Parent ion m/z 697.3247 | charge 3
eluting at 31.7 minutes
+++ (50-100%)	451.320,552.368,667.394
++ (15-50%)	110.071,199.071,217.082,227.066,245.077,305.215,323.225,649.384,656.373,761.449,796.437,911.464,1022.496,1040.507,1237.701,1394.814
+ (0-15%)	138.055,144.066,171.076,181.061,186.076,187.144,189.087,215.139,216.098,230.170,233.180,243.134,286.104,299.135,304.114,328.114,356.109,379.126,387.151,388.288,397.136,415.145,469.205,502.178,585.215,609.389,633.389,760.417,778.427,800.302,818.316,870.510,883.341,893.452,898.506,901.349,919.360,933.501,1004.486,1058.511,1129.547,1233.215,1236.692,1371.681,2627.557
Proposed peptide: ESSESTNTTIEDEDTK(+304.21)
Probability: 99%
Formula: C77[13C]7H137N19[15N]2O40
Calculated monoisotopic mass: 2088.9507 Da
Mass error: +0.7 ppm
Intensity explained: 63%
Bond coverage: 8 of 15
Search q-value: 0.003
From protein: Calcium/calmodulin-dependent protein kinase type II subunit alpha (Camk2a, P11275)
Location: 329-344
Order not fixed by the main ion series: E1-S2, E4-I10
Fragment matches: internal-TI-CO (187.144); a2 (189.087); b2-H2O (199.071); internal-TI (215.139); internal-TN (216.098); b2 (217.082); internal-ED-H2O (227.066); internal-IE (243.134); internal-ED (245.077); b3-H2O (286.104); b3 (304.114); cleaved tag (305.215); b4-H2O (415.145); y1 (451.320); b5-H2O (502.178); y2 (552.368); y3-H2O (649.384); y3 (667.394); y4-H2O (778.427); y4 (796.437); b8-H2O (818.316); y5-H2O (893.452); y5 (911.464); b9-H2O (919.360); y6-H2O (1022.496); y6 (1040.507)

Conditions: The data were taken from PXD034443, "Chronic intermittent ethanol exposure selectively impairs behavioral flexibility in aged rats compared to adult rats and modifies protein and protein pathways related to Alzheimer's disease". The material is from Rattus norvegicus. The sample: material: hippocampus; time: aged (70 weeks old at start); tmt mix: ethanol gavage and water gavage rats; fraction: 14. The peptides come from proteins digested with trypsin. Measured on Q Exactive HF.